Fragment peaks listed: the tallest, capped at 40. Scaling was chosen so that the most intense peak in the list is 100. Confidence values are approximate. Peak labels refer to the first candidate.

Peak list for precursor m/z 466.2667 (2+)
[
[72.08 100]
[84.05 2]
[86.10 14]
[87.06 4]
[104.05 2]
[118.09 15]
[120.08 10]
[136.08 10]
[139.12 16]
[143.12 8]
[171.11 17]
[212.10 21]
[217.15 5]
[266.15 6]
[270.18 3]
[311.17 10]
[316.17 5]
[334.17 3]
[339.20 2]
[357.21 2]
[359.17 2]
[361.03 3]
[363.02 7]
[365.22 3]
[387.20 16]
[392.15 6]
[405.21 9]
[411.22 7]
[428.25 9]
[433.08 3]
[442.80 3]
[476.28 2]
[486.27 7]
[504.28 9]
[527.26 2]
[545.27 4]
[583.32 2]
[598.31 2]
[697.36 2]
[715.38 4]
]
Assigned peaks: 72.08 immonium V, 87.06 immonium N, 118.09 y1+, 120.08 immonium F, 143.12 a2+, 171.11 b2+, 212.10 internal-PN, 217.15 y2+, 270.18 b3+, 311.17 internal-PNV, 316.17 internal-VSF-H2O, 334.17 internal-VSF, 339.20 b4-H2O+, 357.21 b4+, 405.21 internal-AVSF, 411.22 y4-NH3+, 428.25 y4+, 476.28 a5+, 486.27 b5-H2O+, 504.28 b5+, 583.32 b6-H2O+, 697.36 b7-H2O+, 715.38 b7+
Best match: VAVSFPNVV
Conf.: almost certain
Explained intensity: 72%; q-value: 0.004; Protein match: Protein AF-10 (MLLT10, P55197); Location: 574-582; Organism: Homo sapiens; Order taken from the database: V1-A2, P6-N7

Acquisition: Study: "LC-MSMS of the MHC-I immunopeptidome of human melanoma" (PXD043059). The sample originates from Homo sapiens. The sample: extract: MHC class I immunoprecipitated peptides. The peptides went into the measurement without being digested by a protease. Recorded on orbitrap.